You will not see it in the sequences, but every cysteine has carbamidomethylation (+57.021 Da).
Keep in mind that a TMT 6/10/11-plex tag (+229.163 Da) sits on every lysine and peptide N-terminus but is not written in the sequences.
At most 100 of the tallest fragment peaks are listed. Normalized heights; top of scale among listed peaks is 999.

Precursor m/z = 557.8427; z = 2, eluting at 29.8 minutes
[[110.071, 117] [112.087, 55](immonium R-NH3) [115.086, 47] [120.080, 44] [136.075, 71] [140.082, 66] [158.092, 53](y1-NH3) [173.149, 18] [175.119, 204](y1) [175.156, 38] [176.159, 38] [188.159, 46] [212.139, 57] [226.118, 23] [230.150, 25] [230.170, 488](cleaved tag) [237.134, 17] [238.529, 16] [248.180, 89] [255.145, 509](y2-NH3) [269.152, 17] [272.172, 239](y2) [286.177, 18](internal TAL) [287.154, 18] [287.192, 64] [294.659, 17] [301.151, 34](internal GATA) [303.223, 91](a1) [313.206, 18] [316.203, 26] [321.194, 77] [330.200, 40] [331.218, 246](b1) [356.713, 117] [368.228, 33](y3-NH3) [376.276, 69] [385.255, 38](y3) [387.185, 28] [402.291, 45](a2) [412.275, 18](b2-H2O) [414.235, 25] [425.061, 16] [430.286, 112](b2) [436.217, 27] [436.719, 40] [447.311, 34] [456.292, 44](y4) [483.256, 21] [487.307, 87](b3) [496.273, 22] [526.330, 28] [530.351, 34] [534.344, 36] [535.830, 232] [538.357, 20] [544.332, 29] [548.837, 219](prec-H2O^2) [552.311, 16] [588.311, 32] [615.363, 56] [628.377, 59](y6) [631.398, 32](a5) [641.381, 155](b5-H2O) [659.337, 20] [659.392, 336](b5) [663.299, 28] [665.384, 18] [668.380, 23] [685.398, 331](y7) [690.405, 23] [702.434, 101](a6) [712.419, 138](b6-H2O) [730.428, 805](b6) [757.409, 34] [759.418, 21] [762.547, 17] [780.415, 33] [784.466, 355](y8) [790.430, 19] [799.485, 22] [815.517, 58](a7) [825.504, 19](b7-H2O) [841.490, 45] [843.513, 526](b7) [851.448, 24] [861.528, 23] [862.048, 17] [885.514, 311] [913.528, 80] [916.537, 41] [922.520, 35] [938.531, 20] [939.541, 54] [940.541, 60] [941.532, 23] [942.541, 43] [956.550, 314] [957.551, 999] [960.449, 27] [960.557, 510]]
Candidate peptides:
1. TVGATALPR (confidence 99%)
Calculated monoisotopic mass: 1113.6709 Da
Mass error: -0.0 ppm
Explained intensity: 53%
Bonds covered: 7 of 8
Protein match: T-complex protein 1 subunit theta (CCT8, A0ABI7Y1X6)
Protein's organism: Felis catus

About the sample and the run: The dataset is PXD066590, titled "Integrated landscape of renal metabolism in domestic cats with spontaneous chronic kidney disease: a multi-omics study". The sample material stems from Felis catus. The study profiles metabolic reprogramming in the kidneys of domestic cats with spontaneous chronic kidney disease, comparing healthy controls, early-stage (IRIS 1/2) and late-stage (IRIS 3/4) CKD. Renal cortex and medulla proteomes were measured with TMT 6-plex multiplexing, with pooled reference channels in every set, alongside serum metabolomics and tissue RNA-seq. Sample conditions: material: kidney medulla. The peptides come from proteins digested with trypsin. MS instrument: Orbitrap Fusion Lumos.